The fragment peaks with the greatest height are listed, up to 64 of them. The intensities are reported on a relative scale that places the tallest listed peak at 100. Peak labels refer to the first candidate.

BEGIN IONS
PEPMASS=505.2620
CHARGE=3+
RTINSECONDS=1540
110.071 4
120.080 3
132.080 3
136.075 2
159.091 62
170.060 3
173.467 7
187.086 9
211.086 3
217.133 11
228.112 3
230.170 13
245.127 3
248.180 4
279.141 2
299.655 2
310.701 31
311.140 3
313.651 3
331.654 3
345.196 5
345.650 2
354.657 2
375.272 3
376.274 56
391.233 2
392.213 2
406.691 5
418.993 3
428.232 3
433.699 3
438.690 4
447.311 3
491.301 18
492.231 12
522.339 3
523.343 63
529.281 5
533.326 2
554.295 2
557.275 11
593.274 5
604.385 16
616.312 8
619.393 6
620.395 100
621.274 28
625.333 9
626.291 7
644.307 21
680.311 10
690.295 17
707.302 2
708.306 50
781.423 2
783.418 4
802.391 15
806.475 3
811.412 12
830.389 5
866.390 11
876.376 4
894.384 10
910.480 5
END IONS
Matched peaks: 376.274 = y1, 523.343 = y2, 620.395 = y3, 310.701 = y3(2+), 806.475 = y4, 345.196 = b1, 492.231 = b2, 621.274 = b3, 708.306 = b4, 894.384 = b5, 428.232 = b2-CH4SO, 557.275 = b3-CH4SO, 644.307 = b4-CH4SO, 690.295 = b4-H2O, 830.389 = b5-CH4SO, 876.376 = b5-H2O, 593.274 = a3, 680.311 = a4, 866.390 = a5, 217.133 = internal PF-CO, 245.127 = internal PF, 120.080 = imm F, 159.091 = imm W, 230.170 = cleaved tag
Candidate peptides:
* (tmt)-DM(ox)ESWPFK(tmt), probability 99%
Modified residues: a TMT 6/10/11-plex tag on the N-terminus, oxidation on M2 and a TMT 6/10/11-plex tag on K8
Elemental formula: C64[13C]8H106N12[15N]2O19S
Monoisotopic mass: 1512.7688 Da
Error: -3.1 ppm
Matched intensity: 73%
Bond coverage: 7 of 7
Source protein: Ribosome-associated molecular chaperone SSB1 (SSB1, G0SCU5)
Protein positions: 89-96
Organism: Chaetomium thermophilum
Order not shown by the fragments: none

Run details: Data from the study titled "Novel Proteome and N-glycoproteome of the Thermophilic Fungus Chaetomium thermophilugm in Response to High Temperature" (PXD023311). The sample was taken from Thermochaetoides thermophila. The sample: strain: CGMCC 3.17990; material: mycelium; medium: CCM medium; time: 3 days growth; temperature: 30, 50 and 55 °C mixed in one TMT set; fraction: 17. Digestion: trypsin. Fragmentation by HCD; spectra measured on Q Exactive Plus.